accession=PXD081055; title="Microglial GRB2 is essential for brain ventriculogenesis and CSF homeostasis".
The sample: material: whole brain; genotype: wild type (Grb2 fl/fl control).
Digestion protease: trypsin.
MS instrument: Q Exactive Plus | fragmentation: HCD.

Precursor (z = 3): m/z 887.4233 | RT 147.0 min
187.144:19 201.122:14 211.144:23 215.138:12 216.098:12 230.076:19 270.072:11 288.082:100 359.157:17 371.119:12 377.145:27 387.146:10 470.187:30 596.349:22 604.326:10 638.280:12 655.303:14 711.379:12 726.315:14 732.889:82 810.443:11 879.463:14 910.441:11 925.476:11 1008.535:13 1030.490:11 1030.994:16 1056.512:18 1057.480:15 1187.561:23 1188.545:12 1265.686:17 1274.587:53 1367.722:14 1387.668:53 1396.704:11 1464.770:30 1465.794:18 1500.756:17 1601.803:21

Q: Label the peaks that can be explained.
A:
m/z 187.144: int TI-CO
m/z 201.122: y2-NH3
m/z 215.138: int TI
m/z 216.098: int TN
m/z 230.076: int ND
m/z 270.072: b3-H2O
m/z 288.082: b3
m/z 359.157: a4
m/z 387.146: b4
m/z 470.187: b5-H2O
m/z 596.349: y5
m/z 711.379: y6
m/z 810.443: y7
m/z 925.476: y8
m/z 1030.490: y19 2+
m/z 1030.994: y19 2+ 13C
m/z 1056.512: y9
m/z 1187.561: y10
m/z 1274.587: y11
m/z 1387.668: y12
m/z 1500.756: y13
m/z 1601.803: y14

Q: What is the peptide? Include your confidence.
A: DGDVTITNDGATILSMMDVDHQIAK (0.99)

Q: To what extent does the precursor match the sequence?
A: theoretical_mz=887.4229; error=+0.4 ppm.

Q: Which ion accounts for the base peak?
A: Peak m/z 288.082 -> b3: the first 3 residues (DGD), charge 1+.

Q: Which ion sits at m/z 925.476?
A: Ion: y8. m/z: 925.476. Corresponds to the last 8 residues (DVDHQIAK), charge 1+.

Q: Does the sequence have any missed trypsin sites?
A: No site was missed.